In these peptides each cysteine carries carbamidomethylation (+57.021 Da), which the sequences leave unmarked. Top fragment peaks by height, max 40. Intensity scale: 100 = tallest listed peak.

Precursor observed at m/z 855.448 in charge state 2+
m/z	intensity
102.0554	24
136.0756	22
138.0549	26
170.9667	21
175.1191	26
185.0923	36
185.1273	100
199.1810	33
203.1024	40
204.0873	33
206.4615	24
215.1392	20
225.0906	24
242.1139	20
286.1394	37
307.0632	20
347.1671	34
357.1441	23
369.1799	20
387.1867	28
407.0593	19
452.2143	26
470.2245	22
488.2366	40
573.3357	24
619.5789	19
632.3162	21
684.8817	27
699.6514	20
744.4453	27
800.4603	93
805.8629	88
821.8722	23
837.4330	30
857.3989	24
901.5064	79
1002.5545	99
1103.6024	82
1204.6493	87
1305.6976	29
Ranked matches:
1. TTTTTTTTTGGILIGDR: 99%
Explained intensity: 49%
Bond coverage: 10 of 16
Organism: Homo sapiens
Precursor neutral mass: 1708.881 Da
Residues the ladder does not order: G10-I12, G15-D16
Fragment assignments:
175.1191	y1
185.0923	b2-H2O
203.1024	b2
286.1394	b3-H2O
347.1671	y3
387.1867	b4-H2O
488.2366	b5-H2O
573.3357	y5
800.4603	y8
901.5064	y9
1002.5545	y10
1103.6024	y11
1204.6493	y12
1305.6976	y13

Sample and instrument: The biological material was derived from Homo sapiens. Conditions of this sample: material: cells; strain: 143B.TK- and its rho0 derivative (mixed); method: SILAC labelling, Q Exactive; silac mix: rho0 cells versus parental 143B.TK- cells. Fragmentation technique: HCD.